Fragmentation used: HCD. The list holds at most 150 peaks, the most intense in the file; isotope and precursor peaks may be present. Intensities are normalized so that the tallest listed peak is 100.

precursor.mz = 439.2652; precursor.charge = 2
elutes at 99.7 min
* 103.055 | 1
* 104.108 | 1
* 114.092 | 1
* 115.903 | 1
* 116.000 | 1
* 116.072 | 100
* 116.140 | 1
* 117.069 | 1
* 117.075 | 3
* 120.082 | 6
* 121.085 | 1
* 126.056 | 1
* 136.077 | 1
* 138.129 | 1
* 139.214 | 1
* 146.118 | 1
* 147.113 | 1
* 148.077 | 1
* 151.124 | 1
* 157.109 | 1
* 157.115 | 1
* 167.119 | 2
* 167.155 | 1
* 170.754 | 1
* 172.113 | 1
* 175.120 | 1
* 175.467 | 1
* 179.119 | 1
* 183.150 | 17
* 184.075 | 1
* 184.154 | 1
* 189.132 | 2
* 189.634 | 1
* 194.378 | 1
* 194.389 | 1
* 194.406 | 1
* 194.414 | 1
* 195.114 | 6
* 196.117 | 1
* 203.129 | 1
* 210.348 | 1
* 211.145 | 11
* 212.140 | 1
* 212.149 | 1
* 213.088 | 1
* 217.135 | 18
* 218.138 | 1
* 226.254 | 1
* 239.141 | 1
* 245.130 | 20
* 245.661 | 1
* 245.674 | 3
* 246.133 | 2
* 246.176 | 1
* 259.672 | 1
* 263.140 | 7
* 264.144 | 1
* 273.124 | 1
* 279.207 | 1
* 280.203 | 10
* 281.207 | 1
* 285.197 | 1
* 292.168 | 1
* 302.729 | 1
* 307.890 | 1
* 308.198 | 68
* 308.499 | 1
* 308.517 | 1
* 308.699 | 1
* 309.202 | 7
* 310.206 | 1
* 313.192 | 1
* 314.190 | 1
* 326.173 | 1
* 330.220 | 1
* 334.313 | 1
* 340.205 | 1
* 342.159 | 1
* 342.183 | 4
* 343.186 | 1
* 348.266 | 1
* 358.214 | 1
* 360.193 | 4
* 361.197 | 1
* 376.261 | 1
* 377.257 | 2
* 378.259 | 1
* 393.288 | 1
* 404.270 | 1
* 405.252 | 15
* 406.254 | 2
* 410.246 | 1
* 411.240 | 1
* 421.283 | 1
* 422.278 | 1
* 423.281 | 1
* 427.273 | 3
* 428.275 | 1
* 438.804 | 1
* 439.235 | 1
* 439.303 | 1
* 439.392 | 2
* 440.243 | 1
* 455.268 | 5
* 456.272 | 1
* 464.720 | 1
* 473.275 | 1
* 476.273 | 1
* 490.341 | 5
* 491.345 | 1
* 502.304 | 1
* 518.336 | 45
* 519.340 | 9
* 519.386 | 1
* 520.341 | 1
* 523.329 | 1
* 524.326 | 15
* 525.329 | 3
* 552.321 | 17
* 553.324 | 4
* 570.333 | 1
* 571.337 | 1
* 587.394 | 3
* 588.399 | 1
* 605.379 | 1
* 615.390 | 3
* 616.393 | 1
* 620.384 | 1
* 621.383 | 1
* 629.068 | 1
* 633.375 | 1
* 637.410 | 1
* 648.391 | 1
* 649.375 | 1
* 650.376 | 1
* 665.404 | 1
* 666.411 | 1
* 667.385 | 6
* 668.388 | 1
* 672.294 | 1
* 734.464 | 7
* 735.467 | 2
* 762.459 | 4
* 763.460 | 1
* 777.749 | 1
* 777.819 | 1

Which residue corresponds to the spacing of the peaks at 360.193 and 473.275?
The residue mass of leucine or isoleucine (L/I) is 113.084, which matches the gap of 113.082.

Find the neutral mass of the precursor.
876.516 Da, the result of (m/z minus 1.00728) times 2.

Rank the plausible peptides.
PLPPIPFP (confidence 99%)

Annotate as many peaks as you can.
116.072,y1
117.075,y1 13C
120.082,immonium F
121.085,immonium F 13C
167.119,int PP-CO
183.150,a2
184.154,a2 13C
195.114,int PP
196.117,int PP 13C
211.145,b2
212.149,b2 13C
245.130,y2-H2O
246.133,y2-H2O 13C
263.140,y2
264.144,y2 13C
280.203,a3
281.207,a3 13C
308.198,b3
342.183,y3-H2O
343.186,y3-H2O 13C
358.214,int IPF
360.193,y3
361.197,y3 13C
377.257,a4
378.259,a4 13C
405.252,b4
406.254,b4 13C
421.283,int LPPI
455.268,y4-H2O
456.272,y4-H2O 13C
473.275,y4
490.341,a5
491.345,a5 13C
518.336,b5
519.340,b5 13C
520.341,b5 13C2
552.321,int PPIPF
553.324,int PPIPF 13C
570.333,y5
571.337,y5 13C
587.394,a6
588.399,a6 13C
615.390,b6
616.393,b6 13C
667.385,y6
668.388,y6 13C
734.464,a7
735.467,a7 13C
762.459,b7
763.460,b7 13C

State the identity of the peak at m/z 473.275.
The peak at m/z 473.275 belongs to y4, i.e. the last 4 residues (IPFP), charge 1+.